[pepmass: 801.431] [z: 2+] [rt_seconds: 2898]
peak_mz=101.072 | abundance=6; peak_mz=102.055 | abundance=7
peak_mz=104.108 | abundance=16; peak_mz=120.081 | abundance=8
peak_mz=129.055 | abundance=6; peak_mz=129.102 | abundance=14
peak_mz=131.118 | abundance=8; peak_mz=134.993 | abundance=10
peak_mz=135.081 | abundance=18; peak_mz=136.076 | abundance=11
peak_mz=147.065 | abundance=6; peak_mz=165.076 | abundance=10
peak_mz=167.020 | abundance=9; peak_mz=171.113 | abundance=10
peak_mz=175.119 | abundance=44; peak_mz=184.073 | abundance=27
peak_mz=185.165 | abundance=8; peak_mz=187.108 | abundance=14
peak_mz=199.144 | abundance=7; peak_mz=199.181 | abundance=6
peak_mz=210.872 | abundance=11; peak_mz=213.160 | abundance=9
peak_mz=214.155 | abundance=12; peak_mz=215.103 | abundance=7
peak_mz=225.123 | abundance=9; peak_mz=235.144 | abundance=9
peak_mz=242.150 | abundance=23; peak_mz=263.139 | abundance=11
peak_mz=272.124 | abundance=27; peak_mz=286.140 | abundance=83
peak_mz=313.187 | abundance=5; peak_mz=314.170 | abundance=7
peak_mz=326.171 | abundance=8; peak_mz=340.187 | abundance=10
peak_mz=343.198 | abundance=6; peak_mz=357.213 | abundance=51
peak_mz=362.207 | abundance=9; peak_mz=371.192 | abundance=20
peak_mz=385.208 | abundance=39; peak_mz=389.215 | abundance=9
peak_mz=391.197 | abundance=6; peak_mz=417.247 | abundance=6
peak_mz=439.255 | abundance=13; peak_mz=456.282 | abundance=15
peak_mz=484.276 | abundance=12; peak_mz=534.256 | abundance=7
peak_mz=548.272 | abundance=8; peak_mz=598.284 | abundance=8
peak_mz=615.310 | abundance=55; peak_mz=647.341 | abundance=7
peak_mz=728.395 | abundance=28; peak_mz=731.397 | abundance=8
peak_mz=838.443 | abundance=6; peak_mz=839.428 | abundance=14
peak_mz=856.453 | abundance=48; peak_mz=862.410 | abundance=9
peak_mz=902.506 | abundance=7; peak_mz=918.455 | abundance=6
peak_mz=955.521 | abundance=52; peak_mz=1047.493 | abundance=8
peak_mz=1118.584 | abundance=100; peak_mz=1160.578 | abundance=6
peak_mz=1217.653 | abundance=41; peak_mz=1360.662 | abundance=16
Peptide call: LGDVVYVQLPEVDR
Chance of being right: 99%
Mods: none
Chemical formula: C72H116N18O23
Monoisotopic mass: 1600.8461 Da
Share of listed intensity explained: 76%
Protein match: Glycine cleavage system H protein (A0A1I8H0W8)
Protein positions: 77-90
Protein's organism: Macrostomum lignano
Measured neutral mass: 1600.847 Da
Order not fixed by the main ion series: L1-G2, P10-E11, V12-D13
Matched peaks: 175.119 y1 | 389.215 y3 | 615.310 y5 | 728.395 y6 | 856.453 y7 | 955.521 y8 | 1118.584 y9 | 1217.653 y10 | 171.113 b2 | 286.140 b3 | 385.208 b4 | 484.276 b5 | 647.341 b6 | 598.284 y5-NH3 | 838.443 y7-H2O | 839.428 y7-NH3 | 357.213 a4 | 456.282 a5 | 187.108 int(DV-CO) | 199.144 int(VV) | 214.155 int(QL-CO) | 215.103 int(DV) | 235.144 int(VY-CO) | 242.150 int(QL) | 263.139 int(VY) | 272.124 int(GDV) | 314.170 int(DVV) | 326.171 int(PEV) | 340.187 int(LPE) | 362.207 int(VVY) | 371.192 int(GDVV) | 391.197 int(YVQ) | 439.255 int(LPEV) | 101.072 Q immonium | 102.055 E immonium | 136.076 Y immonium

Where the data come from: In terms of species, the sample is from Macrostomum lignano. The sample: strain: DV1. Digested with trypsin. Instrument: Q Exactive; fragmentation: HCD.